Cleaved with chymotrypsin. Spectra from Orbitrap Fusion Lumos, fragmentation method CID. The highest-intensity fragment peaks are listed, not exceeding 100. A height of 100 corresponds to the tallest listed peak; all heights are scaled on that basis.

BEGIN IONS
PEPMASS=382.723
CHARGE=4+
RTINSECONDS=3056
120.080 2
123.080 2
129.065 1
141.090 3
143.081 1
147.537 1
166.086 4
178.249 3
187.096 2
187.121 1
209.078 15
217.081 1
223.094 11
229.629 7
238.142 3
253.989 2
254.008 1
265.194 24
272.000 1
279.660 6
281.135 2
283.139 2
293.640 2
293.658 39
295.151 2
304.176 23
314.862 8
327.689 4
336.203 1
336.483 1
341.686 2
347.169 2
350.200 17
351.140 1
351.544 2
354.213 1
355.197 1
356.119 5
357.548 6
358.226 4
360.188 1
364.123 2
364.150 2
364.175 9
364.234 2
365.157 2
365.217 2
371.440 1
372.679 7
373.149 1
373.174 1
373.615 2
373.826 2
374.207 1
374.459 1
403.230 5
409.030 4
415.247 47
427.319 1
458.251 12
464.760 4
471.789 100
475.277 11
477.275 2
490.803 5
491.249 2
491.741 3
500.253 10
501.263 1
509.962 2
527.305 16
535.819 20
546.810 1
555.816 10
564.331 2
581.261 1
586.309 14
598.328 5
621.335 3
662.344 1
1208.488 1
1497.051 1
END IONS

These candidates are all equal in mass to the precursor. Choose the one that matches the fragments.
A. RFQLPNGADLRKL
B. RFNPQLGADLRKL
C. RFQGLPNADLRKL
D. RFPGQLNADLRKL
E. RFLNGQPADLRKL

D fits best. The matched b and y ions number 4 for A, 4 for B, 6 for C, 15 for D and 4 for E.

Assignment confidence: 0.99
Peaks accounted for: 265.19 y4++, 358.23 y6++, 415.25 y7++, 471.79 y8++, 314.86 y8+++, 535.82 y9++, 357.55 y9+++, 564.33 y10++, 304.18 b2+, 458.25 b4+, 229.63 b4++, 586.31 b5+, 293.66 b5++, 350.20 b6++, 500.25 b9++, 527.31 y9-NH3++, 555.82 y10-NH3++, 341.69 b6-NH3++, 491.25 b9-H2O++, 491.74 b9-NH3++, 509.96 precursor+++, 283.14 int. PGQ, 120.08 immonium F